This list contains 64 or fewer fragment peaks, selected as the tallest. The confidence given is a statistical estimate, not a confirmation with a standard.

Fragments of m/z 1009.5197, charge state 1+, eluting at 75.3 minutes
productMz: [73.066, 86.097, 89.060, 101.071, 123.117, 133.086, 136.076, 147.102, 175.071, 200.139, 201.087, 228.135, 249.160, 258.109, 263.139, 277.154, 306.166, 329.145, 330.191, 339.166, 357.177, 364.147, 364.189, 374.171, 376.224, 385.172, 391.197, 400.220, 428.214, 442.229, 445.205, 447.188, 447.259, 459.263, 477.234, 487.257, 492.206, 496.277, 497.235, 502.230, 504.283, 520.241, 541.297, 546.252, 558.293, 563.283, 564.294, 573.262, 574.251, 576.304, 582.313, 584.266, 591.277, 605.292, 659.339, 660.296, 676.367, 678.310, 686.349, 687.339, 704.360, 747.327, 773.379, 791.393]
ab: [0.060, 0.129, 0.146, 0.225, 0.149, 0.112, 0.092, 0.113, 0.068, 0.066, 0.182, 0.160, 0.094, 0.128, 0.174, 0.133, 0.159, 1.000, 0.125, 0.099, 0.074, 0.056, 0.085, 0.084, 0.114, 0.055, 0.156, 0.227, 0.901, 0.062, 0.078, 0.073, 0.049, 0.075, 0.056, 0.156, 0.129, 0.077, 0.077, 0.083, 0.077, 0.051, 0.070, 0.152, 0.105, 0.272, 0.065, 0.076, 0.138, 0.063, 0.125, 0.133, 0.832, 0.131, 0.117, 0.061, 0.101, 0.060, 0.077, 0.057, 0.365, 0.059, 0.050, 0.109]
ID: AEQVYISSL (prob. 0.99)
Modifications: none
Elemental formula: C45H72N10O16
Mass error: -0.3 ppm
Cleavages seen: 6 of 8
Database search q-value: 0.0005
Protein match: 26S proteasome non-ATPase regulatory subunit 14 (PSMD14, O00487)
Protein positions: 28-36
Observed mass: 1008.512 Da
Residues the ladder does not order: A1-E2, S8-L9
What each peak is: immonium L/I at 86.097; immonium Q at 101.071; immonium Y at 136.076; int SS at 175.071; int QV-CO at 200.139; b2 at 201.087; int QV at 228.135; int YI-CO at 249.160; int EQ at 258.109; int VY at 263.139; int YI at 277.154; y3 at 306.166; b3 at 329.145; int EQV-H2O at 339.166; int EQV at 357.177; int YIS at 364.189; int VYI at 376.224; int QVY at 391.197; a4 at 400.220; b4 at 428.214; int QVYI at 504.283; int EQVY at 520.241; a5 at 563.283; b5-H2O at 573.262; b5-NH3 at 574.251; y5 at 582.313; b5 at 591.277; a6 at 676.367; b6-H2O at 686.349; b6-NH3 at 687.339; b6 at 704.360; b7-H2O at 773.379; b7 at 791.393

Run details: The sample comes from Homo sapiens. Experimental condition: strain: HMy2.C1R transfected with HLA-B*40:02; material: B lymphoblastoid cells; extract: HLA class I-bound peptides (W6/32 immunoaffinity, acid elution). A protease was not used on the sample before the peptides were measured. Instrument and fragmentation method: Q Exactive, HCD.